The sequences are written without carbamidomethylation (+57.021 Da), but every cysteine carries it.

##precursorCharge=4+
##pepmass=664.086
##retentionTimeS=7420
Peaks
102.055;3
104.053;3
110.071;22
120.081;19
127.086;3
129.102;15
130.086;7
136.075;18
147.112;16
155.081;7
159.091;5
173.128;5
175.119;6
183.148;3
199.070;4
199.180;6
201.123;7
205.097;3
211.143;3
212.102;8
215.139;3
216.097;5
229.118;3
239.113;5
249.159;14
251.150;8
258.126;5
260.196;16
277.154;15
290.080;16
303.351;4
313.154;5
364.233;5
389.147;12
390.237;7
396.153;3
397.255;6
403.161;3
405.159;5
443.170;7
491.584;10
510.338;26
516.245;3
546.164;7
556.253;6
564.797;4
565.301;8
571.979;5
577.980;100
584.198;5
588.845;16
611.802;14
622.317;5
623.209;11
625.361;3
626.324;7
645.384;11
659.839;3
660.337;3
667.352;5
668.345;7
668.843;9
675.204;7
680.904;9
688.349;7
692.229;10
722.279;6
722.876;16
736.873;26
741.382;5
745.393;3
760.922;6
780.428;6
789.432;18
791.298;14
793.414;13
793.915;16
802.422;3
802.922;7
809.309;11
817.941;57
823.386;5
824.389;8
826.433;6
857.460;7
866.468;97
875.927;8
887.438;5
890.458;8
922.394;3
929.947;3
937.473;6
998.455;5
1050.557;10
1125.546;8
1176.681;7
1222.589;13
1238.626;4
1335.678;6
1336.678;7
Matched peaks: y1 +K = 147.112; y2 +L = 260.196; y3 +H = 397.255; y4 +L = 510.338; y5 +D = 625.361; y10 = 1176.681; y10 2+ = 588.845; y11 2+ +I = 645.384; y12 2+ +A = 680.904; y13 2+ +C = 760.922; y14 2+ +G = 789.432; y15 2+ +G = 817.941; y16 2+ +P = 866.468; y16 3+ = 577.980; b2 +FG = 205.097; b5 +ECE = 623.209; b6 +V = 722.279; b7 +S = 809.309; b8 +L = 922.394; y1-H2O = 129.102; y1-NH3 = 130.086; y14-H2O 2+ = 780.428; y16-H2O 2+ = 857.460; b7-H2O = 791.298; int PG-CO = 127.086; int PG = 155.081; int SL-CO = 173.128; int LP-CO = 183.148; int SL = 201.123; int LP = 211.143; int PGG = 212.102; int EV = 229.118; int LH = 251.150; int EC = 290.080; int LHL = 364.233; int CEV = 389.147; int PGGCA = 443.170; int PGGCAI = 556.253; imm E = 102.055; imm H = 110.071; imm F = 120.081
Interpretation: FGECEVSLPGGCAIGQRPIDLHLK 0.99
Molecular formula: C115H185N33O35S2
Share of listed intensity explained: 59%
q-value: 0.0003
Measured neutral mass: 2652.315 Da

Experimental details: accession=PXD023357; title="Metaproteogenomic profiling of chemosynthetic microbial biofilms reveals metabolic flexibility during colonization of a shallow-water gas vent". Sample conditions: organism: microbial mat metagenome (Epsilon- and Gammaproteobacteria); material: filamentous microbial biofilm; setting: shallow-water marine gas vent, about 3 m depth; extract: total protein, Laemmli buffer and urea, in-gel trypsin digest; method: label-free nanoLC-MS/MS, C18, Q Exactive HF, data-dependent acquisition. The enzyme used for digestion was trypsin.